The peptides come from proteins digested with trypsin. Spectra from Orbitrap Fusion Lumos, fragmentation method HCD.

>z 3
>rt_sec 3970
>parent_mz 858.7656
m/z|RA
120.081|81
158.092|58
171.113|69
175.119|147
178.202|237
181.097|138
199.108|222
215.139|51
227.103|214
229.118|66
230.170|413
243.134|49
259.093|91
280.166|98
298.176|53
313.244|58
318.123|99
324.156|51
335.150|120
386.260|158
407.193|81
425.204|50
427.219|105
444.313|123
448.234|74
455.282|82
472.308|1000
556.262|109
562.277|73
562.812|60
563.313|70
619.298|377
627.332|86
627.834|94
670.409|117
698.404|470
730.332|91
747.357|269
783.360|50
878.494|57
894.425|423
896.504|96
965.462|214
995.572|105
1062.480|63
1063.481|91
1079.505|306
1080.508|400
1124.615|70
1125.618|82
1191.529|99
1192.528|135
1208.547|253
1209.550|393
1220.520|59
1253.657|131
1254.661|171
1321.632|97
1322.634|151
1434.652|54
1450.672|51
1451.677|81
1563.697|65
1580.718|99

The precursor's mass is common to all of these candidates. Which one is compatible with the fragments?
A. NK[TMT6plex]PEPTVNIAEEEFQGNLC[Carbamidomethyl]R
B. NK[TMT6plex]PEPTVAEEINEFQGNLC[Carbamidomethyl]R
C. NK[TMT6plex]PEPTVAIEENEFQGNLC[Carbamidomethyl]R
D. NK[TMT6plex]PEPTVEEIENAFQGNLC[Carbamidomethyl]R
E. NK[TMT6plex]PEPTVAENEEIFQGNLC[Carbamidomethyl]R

Candidate D. Matched b and y ions: 11 for A, 11 for B, 11 for C, 20 for D and 11 for E.

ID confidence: 99%
Peak assignments: imm(F) at 120.081, y1-NH3 at 158.092, internal-PT-CO at 171.113, y1 at 175.119, internal-PT-H2O at 181.097, internal-PT at 199.108, internal-EI-CO at 215.139, internal-PE at 227.103, internal-VE at 229.118, cleaved tag at 230.170, internal-EI at 243.134, internal-EE at 259.093, internal-PTV-H2O at 280.166, internal-PTV at 298.176, y2-NH3 at 318.123, internal-PEP at 324.156, y2 at 335.150, internal-PEPT at 425.204, internal-EPTV at 427.219, a2 at 444.313, y3 at 448.234, b2-NH3 at 455.282, b2 at 472.308, internal-PTVEE at 556.262, y4 at 562.277, b8++ at 562.812, b8++ isotope at 563.313, y5 at 619.298, b9++ at 627.332, b9++ isotope at 627.834, a4 at 670.409, b4 at 698.404, y6-NH3 at 730.332, y6 at 747.357, b6-H2O at 878.494, y7 at 894.425, b6 at 896.504, y8 at 965.462, b7 at 995.572, y9-NH3 at 1062.480, y9 at 1079.505, y9 isotope at 1080.508, b8 at 1124.615, b8 isotope at 1125.618, y10-NH3 at 1191.529, y10-NH3 isotope at 1192.528, y10 at 1208.547, b9 at 1253.657, b9 isotope at 1254.661, y11 at 1321.632, y11 isotope at 1322.634, y12 at 1450.672, y12 isotope at 1451.677